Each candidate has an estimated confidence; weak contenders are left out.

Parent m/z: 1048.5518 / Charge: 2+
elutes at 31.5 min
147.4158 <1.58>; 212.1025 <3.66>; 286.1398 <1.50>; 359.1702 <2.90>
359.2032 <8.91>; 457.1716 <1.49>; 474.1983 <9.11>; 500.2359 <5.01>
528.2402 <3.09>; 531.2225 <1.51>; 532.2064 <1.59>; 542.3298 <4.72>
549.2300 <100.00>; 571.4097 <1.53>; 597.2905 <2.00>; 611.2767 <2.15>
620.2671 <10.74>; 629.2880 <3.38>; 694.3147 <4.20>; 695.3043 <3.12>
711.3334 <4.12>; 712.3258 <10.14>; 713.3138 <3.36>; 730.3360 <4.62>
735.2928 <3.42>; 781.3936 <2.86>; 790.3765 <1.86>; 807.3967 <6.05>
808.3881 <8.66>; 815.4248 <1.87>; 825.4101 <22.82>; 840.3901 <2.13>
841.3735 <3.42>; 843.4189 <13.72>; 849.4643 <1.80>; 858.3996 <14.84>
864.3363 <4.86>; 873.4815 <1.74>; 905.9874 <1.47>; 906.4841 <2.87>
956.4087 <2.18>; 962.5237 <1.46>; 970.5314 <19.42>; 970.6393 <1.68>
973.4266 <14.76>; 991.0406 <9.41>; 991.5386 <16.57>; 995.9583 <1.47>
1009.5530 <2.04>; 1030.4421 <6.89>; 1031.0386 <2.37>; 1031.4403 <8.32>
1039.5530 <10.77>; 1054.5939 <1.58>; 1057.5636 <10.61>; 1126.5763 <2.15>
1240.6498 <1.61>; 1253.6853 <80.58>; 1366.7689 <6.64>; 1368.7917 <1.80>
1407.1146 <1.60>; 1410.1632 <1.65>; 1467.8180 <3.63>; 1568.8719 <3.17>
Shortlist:
* DGLNQTTIPVSPPSTTKPSR - 99%
Theoretical neutral mass: 2095.0909 Da | Precursor error: -0.9 ppm | Matched intensity: 47% | Bonds covered: 11 of 19 | Precursor neutral mass: 2095.089 Da | Stretches of unproven order: N4-Q5, P9-V10, P13-K17, P18-R20
Labelled peaks: b3 (286.14) | y3 (359.20) | b5 (528.24) | b6-H2O (611.28) | b6 (629.29) | b7-H2O (712.33) | b7-NH3 (713.31) | b7 (730.34) | a8 (815.42) | b8-H2O (825.41) | b8 (843.42) | y8 (873.48) | y17++ (905.99) | y17++ 13C (906.48) | y18++ (962.52) | y9 (970.53) | y19++ (991.04) | y19++ 13C (991.54) | y10 (1057.56) | b11 (1126.58) | y12 (1253.69) | y13 (1366.77) | y14 (1467.82) | y15 (1568.87)

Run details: Sample details: run type: standard. Fragmentation | HCD. No biological sample was used; the peptides were synthesised.